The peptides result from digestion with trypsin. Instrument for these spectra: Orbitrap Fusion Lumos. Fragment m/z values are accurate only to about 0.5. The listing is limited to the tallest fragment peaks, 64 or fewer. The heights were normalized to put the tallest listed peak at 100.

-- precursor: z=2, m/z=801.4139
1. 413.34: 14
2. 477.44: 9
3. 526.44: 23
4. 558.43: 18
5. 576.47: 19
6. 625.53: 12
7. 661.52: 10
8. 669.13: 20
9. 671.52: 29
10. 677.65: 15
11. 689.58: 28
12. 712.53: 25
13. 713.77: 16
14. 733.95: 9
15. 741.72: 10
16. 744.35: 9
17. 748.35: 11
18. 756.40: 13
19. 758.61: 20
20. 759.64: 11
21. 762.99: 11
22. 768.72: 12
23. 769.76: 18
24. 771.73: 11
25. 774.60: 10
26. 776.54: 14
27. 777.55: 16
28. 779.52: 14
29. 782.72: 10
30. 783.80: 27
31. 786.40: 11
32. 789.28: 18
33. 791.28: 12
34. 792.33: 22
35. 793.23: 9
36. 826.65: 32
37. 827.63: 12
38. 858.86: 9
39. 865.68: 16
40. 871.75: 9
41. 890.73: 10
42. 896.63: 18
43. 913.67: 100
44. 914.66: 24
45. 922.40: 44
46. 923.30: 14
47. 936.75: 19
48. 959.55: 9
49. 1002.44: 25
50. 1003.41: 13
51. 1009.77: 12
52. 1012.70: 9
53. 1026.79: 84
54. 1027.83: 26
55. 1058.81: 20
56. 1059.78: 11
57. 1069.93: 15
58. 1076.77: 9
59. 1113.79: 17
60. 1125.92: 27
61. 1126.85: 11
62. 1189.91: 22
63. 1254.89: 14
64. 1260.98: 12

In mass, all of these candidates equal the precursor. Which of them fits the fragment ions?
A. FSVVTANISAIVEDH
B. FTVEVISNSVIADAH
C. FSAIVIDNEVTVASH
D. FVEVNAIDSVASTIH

B, sequence FTVEVISNSVIADAH. Match counts for b and y ions: 0 for A, 18 for B, 2 for C and 0 for D.

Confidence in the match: 0.99
Assignments: 413.34 y4; 526.44 y5; 625.53 y6; 712.53 y7; 826.65 y8; 913.67 y9; 1026.79 y10; 1125.92 y11; 1254.89 y12; 677.65 y13 2+; 477.44 b4; 576.47 b5; 689.58 b6; 776.54 b7; 890.73 b8; 1076.77 b10; 1189.91 b11; 1260.98 b12; 896.63 y9-NH3; 558.43 b5-H2O; 671.52 b6-H2O; 758.61 b7-H2O; 1058.81 b10-H2O; 661.52 a6; 759.64 b7-H2O iso1; 827.63 y8 iso1; 914.66 y9 iso1; 1027.83 y10 iso1; 1126.85 y11 iso1